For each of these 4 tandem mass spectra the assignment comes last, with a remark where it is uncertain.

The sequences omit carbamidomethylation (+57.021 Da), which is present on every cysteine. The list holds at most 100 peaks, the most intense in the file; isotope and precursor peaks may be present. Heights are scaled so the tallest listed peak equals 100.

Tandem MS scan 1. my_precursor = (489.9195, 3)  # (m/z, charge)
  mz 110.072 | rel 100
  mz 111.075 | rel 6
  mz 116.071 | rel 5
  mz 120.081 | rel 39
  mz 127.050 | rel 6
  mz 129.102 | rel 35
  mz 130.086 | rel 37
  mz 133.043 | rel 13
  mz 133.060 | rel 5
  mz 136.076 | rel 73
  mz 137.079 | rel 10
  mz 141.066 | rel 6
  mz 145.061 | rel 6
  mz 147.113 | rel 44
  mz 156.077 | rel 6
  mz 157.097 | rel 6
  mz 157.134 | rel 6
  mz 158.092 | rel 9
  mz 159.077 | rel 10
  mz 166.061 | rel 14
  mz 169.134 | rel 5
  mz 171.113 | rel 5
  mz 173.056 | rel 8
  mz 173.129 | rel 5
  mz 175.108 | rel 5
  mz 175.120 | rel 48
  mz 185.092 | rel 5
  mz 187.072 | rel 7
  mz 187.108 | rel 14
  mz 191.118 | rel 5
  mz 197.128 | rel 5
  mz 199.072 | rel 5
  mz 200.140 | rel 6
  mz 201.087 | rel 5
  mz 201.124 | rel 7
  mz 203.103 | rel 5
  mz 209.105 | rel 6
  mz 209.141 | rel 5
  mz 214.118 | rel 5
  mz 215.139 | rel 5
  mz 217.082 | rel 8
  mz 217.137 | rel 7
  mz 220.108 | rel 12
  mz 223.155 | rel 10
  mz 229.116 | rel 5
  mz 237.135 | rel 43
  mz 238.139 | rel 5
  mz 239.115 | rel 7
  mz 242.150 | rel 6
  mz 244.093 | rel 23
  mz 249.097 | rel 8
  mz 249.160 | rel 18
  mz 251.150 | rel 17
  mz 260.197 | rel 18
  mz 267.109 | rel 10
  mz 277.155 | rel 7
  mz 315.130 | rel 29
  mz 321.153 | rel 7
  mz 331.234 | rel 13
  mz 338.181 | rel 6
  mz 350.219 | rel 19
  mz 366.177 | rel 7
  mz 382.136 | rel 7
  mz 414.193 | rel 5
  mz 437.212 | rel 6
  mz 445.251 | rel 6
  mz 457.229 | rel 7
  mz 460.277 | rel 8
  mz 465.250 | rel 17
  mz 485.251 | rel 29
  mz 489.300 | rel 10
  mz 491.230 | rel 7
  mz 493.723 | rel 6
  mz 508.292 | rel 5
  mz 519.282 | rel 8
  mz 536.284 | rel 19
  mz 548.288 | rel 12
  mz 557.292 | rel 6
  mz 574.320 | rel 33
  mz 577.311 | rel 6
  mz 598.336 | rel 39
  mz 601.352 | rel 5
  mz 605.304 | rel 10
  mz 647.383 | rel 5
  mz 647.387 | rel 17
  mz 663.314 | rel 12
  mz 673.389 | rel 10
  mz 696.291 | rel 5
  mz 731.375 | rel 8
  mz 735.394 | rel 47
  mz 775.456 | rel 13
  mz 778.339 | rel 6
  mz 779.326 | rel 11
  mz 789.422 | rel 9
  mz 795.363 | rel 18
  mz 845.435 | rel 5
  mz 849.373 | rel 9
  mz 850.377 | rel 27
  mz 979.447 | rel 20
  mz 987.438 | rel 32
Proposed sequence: VHLDASGDVNEAIK
P(correct): 99%
Labelled peaks: 110.072 imm H, 111.075 imm H M+1, 129.102 y1-H2O, 130.086 y1-NH3, 147.113 y1, 209.141 a2, 237.135 b2, 238.139 b2 M+1, 260.197 y2, 315.130 NEA internal, 331.234 y3, 350.219 b3, 366.177 HLD internal, 437.212 HLDA internal, 460.277 y4, 465.250 b4, 508.292 a5, 536.284 b5, 557.292 y5-NH3, 574.320 y5, 605.304 b6-H2O, 673.389 y6, 795.363 b8, 845.435 y8

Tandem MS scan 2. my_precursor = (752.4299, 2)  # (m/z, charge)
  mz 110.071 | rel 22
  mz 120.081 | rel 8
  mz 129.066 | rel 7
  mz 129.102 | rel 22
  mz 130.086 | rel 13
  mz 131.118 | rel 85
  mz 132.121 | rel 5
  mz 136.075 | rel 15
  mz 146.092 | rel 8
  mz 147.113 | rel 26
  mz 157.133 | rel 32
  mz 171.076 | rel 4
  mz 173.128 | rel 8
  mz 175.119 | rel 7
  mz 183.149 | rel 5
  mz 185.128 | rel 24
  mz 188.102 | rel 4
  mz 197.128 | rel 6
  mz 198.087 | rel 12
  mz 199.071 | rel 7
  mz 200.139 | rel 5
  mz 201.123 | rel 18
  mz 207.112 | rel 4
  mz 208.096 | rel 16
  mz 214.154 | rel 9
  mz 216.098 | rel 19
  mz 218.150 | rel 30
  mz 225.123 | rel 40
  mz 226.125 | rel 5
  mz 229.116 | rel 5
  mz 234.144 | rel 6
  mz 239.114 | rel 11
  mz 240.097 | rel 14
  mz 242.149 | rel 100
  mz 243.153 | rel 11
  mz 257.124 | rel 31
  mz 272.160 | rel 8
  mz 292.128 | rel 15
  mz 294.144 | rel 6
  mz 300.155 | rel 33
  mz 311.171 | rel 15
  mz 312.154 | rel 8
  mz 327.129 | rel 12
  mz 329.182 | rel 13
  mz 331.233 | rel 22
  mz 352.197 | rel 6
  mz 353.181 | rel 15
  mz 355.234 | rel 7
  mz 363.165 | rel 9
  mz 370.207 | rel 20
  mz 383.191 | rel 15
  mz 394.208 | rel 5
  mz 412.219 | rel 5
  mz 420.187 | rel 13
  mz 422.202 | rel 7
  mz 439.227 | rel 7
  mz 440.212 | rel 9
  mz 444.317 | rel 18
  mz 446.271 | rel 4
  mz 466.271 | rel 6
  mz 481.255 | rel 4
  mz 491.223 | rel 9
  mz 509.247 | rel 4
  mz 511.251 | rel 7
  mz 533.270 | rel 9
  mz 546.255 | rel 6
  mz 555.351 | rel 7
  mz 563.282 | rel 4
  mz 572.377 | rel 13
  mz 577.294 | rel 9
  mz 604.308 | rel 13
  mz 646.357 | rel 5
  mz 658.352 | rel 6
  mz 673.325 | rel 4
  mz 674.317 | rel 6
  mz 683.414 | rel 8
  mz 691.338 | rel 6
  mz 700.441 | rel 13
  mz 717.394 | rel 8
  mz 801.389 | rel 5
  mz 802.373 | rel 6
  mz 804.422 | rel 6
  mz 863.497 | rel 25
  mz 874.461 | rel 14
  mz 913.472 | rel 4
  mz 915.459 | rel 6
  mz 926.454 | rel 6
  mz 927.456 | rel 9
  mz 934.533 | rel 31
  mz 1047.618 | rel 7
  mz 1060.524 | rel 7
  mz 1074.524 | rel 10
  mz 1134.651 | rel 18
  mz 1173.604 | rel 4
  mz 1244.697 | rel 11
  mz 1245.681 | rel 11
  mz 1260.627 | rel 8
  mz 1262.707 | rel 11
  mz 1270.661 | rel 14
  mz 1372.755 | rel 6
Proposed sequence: LQQSLAYQQLLAK
P(correct): 75%
Labelled peaks: 129.102 y1-H2O, 130.086 y1-NH3, 136.075 imm Y, 147.113 y1, 157.133 LA-CO internal, 185.128 LA internal, 188.102 QS-CO internal, 198.087 QS-H2O internal, 200.139 y2-H2O, 201.123 y2-NH3, 214.154 a2, 216.098 QS internal, 218.150 y2, 225.123 b2-NH3, 226.125 b2-NH3 M+1, 242.149 b2, 243.153 b2 M+1, 257.124 QQ internal, 272.160 SLA internal, 292.128 YQ internal, 311.171 QSL-H2O internal, 329.182 QSL internal, 331.233 y3, 352.197 b3-H2O, 353.181 b3-NH3, 355.234 QLL internal, 363.165 AYQ internal, 370.207 b3, 420.187 YQQ internal, 439.227 b4-H2O, 440.212 b4-NH3, 444.317 y4, 491.223 AYQQ internal, 533.270 YQQL internal, 555.351 y5-NH3, 572.377 y5, 683.414 y6-NH3, 804.422 b7, 863.497 y7, 915.459 b8-NH3, 934.533 y8, 1047.618 y9, 1134.651 y10, 1244.697 y11-H2O, 1245.681 y11-NH3, 1262.707 y11, 1372.755 y12-H2O

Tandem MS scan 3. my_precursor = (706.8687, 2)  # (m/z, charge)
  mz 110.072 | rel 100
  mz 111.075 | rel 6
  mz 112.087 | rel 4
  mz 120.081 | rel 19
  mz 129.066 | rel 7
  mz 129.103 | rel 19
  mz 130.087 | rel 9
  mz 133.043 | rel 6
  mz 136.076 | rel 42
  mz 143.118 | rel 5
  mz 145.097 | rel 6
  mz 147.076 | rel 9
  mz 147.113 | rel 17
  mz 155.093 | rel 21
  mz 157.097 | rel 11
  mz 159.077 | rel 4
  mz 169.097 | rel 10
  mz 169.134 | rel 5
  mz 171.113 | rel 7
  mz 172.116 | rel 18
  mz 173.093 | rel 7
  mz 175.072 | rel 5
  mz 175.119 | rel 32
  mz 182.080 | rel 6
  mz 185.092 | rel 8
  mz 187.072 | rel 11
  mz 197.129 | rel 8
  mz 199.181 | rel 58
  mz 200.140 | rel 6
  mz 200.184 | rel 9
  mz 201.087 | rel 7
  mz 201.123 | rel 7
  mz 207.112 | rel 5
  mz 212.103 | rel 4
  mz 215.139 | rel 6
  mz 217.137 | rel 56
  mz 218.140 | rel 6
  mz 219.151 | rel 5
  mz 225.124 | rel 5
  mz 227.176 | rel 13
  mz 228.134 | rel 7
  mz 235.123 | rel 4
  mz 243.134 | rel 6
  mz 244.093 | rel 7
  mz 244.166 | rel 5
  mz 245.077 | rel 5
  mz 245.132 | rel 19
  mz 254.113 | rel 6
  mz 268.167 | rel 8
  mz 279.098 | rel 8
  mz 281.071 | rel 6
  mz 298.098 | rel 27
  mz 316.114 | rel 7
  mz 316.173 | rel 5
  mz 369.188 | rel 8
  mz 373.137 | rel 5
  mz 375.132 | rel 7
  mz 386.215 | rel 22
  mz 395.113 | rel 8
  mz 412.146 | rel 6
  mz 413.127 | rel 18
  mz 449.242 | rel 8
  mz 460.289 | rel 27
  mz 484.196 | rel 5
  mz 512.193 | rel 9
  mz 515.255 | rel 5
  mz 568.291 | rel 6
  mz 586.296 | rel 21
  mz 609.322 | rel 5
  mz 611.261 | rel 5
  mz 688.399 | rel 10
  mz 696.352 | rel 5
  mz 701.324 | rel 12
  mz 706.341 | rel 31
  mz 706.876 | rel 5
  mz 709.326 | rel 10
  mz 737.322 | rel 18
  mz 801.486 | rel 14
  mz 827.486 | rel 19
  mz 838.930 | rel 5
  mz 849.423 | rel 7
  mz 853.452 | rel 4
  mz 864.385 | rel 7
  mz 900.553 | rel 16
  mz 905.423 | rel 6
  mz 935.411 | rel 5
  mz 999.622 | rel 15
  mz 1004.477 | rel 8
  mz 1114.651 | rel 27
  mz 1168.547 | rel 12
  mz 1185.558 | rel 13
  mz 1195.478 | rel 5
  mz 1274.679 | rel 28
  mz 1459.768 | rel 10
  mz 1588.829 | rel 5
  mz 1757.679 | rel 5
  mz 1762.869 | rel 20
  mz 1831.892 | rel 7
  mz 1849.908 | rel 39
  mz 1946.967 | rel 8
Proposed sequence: HCDVVILDSVVR at M+1
P(correct): 90%
Labelled peaks: 110.072 imm H, 111.075 imm H M+1, 112.087 imm R-NH3, 133.043 imm C(cam), 175.119 y1, 298.098 b2, 375.132 CDV internal, 395.113 b3-H2O, 413.127 b3, 460.289 y4, 484.196 a4, 512.193 b4, 611.261 b5, 688.399 y6, 801.486 y7, 900.553 y8, 999.622 y9, 1114.651 y10, 1274.679 y11

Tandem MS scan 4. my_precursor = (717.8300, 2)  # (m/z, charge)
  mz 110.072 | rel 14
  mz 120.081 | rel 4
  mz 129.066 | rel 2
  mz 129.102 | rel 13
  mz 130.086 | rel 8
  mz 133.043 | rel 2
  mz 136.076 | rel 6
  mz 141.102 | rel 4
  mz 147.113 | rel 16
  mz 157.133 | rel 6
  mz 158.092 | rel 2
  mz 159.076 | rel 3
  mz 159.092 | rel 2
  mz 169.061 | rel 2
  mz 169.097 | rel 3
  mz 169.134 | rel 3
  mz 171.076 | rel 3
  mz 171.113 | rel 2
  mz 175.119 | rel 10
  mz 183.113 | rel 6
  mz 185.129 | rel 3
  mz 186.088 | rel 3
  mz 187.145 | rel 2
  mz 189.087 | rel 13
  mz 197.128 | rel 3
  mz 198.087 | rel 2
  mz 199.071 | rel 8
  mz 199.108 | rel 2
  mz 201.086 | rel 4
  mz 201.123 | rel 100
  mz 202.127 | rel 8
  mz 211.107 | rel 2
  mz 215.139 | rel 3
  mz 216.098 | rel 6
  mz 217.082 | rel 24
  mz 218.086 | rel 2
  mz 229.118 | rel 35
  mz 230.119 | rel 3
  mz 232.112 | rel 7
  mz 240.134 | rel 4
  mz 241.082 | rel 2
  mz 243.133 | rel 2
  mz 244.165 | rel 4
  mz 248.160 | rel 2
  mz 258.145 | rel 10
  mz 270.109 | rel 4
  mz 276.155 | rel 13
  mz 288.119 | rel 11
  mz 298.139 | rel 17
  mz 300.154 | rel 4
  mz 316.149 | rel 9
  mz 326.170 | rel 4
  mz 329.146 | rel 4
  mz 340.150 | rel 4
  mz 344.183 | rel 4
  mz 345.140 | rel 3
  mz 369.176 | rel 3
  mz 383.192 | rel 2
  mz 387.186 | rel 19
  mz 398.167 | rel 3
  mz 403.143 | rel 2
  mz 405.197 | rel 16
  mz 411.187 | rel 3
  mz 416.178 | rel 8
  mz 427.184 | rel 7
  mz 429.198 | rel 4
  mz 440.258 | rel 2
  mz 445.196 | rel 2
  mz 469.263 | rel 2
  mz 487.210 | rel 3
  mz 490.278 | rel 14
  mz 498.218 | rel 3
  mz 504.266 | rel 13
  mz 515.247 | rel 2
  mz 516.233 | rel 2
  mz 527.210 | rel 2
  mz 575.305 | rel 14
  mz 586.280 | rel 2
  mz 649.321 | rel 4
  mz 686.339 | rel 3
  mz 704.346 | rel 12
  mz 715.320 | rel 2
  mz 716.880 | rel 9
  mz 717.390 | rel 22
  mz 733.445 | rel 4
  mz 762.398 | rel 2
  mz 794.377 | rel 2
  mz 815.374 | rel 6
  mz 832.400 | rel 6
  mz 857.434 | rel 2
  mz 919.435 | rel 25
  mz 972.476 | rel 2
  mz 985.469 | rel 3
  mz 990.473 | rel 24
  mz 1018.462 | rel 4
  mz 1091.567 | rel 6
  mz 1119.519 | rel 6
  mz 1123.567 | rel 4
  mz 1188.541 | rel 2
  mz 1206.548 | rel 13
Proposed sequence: DLSEASQEAVEEK
P(correct): 99%
Labelled peaks: 129.102 y1-H2O, 130.086 y1-NH3, 147.113 y1, 159.076 AS internal, 171.113 AV internal, 189.087 SE-CO internal, 198.087 SQ-H2O internal, 199.071 SE-H2O internal, 201.086 EA internal, 201.123 a2, 202.127 a2 M+1, 211.107 b2-H2O, 216.098 SQ internal, 217.082 SE internal, 218.086 SE internal M+1, 229.118 b2, 230.119 b2 M+1, 258.145 y2-H2O, 270.109 SEA-H2O internal, 276.155 y2, 288.119 SEA internal, 298.139 b3-H2O, 300.154 EAV internal, 316.149 b3, 329.146 QEA internal, 345.140 SQE internal, 387.186 y3-H2O, 405.197 y3, 416.178 EASQ internal, 427.184 b4-H2O, 429.198 EAVE internal, 445.196 b4, 498.218 b5-H2O, 504.266 y4, 516.233 b5, 575.305 y5, 686.339 y6-H2O, 704.346 y6, 815.374 y7-NH3, 832.400 y7, 919.435 y8, 990.473 y9, 1119.519 y10, 1188.541 y11-H2O, 1206.548 y11

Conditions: Organisms in this study: Spodoptera frugiperda and Trichoplusia ni. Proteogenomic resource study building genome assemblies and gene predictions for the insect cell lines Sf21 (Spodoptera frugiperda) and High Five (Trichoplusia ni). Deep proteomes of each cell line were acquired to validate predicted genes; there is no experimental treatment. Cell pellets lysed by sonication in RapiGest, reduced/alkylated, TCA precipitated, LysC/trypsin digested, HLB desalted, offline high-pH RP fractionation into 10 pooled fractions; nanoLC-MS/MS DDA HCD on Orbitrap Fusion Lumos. The proteins had been digested by trypsin. Charge deconvolution was applied to those fragments whose charge was readable.